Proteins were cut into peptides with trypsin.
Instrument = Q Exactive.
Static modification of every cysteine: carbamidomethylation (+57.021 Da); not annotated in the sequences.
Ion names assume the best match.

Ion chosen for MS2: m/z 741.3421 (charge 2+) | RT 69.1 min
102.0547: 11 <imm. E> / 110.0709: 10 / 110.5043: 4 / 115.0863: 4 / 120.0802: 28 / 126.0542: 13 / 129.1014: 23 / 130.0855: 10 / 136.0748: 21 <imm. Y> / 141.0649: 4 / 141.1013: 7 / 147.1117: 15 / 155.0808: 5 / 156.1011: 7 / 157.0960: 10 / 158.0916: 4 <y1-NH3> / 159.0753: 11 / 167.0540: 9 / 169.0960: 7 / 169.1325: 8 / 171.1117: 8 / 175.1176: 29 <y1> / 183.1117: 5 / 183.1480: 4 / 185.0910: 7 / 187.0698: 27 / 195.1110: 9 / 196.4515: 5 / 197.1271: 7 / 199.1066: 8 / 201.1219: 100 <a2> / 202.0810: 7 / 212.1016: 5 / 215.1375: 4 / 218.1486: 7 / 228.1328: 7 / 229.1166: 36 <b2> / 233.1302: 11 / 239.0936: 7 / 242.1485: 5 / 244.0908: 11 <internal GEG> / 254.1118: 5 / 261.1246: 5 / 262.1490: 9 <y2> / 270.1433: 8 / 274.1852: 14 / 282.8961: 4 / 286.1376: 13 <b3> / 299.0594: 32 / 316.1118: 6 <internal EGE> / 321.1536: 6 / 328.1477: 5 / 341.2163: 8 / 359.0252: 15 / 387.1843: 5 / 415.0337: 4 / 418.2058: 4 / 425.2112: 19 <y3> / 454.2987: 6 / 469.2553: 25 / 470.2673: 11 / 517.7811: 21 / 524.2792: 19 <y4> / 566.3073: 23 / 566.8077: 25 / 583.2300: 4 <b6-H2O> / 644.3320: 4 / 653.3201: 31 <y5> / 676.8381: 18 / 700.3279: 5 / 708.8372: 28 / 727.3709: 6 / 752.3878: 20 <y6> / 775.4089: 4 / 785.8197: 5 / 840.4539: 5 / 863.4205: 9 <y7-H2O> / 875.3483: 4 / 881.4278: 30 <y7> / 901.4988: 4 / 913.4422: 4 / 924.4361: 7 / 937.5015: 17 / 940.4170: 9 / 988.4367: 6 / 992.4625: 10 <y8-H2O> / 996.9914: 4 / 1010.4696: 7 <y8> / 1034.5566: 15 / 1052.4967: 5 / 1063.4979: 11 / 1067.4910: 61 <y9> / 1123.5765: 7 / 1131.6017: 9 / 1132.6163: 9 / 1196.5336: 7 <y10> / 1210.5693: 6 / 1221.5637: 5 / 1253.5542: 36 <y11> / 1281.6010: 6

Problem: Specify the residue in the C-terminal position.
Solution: Residue: arginine (R).

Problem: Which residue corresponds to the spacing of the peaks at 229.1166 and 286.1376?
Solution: The interval measures 57.0210 and matches glycine (G), residue mass 57.0215.

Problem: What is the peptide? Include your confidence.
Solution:
1. DIGEGEEVEVYSR (99%)

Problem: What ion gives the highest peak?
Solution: That's a2 at m/z 201.1219, in other words the first 2 residues (DI), charge 1+, minus CO.